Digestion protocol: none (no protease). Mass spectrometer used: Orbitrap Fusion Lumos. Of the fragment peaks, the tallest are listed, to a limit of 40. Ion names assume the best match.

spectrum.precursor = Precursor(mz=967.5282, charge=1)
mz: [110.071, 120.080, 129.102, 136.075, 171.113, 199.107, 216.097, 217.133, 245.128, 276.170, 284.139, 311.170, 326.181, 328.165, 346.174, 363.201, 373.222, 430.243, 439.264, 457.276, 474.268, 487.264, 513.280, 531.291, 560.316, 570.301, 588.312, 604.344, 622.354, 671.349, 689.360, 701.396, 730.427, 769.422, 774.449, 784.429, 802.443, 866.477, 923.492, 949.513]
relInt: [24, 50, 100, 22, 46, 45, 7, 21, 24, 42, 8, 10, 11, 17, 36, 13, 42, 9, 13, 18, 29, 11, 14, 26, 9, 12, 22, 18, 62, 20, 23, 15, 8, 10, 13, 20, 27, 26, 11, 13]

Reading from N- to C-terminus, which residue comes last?
F, that is, phenylalanine.

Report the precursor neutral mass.
Take the m/z, subtract 1.00728, multiply what remains by 1, and you get 966.521 Da.

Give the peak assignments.
622.354 [y6], 769.422 [y7], 866.477 [y8], 199.107 [b2], 346.174 [b3], 474.268 [b4], 531.291 [b5], 588.312 [b6], 689.360 [b7], 802.443 [b8], 604.344 [y6-H2O], 513.280 [b5-H2O], 570.301 [b6-H2O], 671.349 [b7-H2O], 784.429 [b8-H2O], 171.113 [a2], 560.316 [a6], 774.449 [a8], 949.513 [precursor-H2O], 216.097 [internal GGT], 217.133 [internal PF-CO], 245.128 [internal PF], 276.170 [internal FK], 373.222 [internal PFK], 430.243 [internal PFKG], 487.264 [internal PFKGG], 120.080 [F immonium]

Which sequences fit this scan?
1. TPFKGGTLF (prob. 99%)

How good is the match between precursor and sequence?
theoretical_mz=967.5247; error=+3.6 ppm.

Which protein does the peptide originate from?
Lamina-associated polypeptide 2, isoform alpha (TMPO, P42166, Homo sapiens), residues 671 to 679.

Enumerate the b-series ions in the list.
b2, b3, b4, b5, b6, b7 and b8.

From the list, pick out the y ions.
y6, y7 and y8.